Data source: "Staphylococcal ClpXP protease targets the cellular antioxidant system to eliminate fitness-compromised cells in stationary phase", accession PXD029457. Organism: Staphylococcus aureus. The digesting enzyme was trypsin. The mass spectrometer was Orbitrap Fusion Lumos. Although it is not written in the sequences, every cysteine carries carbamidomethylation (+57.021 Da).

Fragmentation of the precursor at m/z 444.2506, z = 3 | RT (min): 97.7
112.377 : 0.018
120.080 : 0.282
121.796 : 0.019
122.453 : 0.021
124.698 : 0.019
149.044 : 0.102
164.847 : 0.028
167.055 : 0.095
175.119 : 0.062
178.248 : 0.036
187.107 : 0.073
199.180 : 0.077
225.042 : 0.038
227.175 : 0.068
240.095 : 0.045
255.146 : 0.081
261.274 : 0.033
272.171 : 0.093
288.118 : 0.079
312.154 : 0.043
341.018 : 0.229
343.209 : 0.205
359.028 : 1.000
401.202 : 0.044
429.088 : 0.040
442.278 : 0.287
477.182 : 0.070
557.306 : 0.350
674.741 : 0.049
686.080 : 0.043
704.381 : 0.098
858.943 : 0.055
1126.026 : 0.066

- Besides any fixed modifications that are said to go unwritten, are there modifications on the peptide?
  Nope.

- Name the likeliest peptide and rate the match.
  LLLSEAFDVAPR
Conf.: 99%
Competing matches: none in contention

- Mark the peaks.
  120.08 → imm(F)
175.12 → y1
199.18 → a2
227.18 → b2
255.15 → y2-NH3
272.17 → y2
288.12 → int(SEA)
343.21 → y3
401.20 → int(LSEA)
442.28 → y4
557.31 → y5
704.38 → y6